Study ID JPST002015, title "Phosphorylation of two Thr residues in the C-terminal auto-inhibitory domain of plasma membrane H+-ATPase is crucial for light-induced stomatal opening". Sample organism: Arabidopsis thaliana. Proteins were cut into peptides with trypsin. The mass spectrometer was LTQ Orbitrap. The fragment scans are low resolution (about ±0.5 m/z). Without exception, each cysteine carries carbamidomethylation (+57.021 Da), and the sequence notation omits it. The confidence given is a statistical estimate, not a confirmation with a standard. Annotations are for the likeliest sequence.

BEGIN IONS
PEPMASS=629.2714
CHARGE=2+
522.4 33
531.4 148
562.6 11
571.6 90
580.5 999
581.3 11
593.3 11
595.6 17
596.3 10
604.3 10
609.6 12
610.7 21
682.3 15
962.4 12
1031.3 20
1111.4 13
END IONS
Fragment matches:
1031.3 → y9-H3PO4+
580.5 → prec-H3PO4++
Suggested sequence: KS[Phospho]S[Phospho]LSFMGIK
Certainty: more likely than not
Not ruled out: KS[Phospho]SLS[Phospho]FMGIK (less likely)